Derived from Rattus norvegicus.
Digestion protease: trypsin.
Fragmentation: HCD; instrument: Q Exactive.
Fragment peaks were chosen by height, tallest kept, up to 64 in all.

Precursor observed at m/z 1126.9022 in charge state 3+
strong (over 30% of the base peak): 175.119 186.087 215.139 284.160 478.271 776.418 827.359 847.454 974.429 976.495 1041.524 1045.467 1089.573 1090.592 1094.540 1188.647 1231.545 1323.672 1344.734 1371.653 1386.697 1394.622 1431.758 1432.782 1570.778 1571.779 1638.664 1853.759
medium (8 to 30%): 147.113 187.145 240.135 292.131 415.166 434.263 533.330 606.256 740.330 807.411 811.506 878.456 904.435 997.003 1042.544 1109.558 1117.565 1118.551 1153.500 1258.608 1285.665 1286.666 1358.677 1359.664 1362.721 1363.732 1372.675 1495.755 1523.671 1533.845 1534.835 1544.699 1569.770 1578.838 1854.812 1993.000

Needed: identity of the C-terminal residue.
Lysine, symbol K.

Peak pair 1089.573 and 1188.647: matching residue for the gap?
The spacing of 99.074 matches valine (V), whose residue mass is 99.068.

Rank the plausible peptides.
#1 GQYQEKPPLPFTPGMEFSGVVLEAGADVSTVK 99%

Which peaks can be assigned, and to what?
y1 (147.113) | b2 (186.087) | internal-FSG (292.131) | internal-PGME (415.166) | y4 (434.263) | y5 (533.330) | b5 (606.256) | y8 (776.418) | y9 (847.454) | y10 (976.495) | y20 2+ (997.003) | b9 (1041.524) | y11 (1089.573) | y12 (1188.647) | b11 (1285.665) | b11 M+1 (1286.666) | y14 (1344.734) | b12 (1386.697) | y15 (1431.758) | y16 (1578.838) | y20 (1993.000)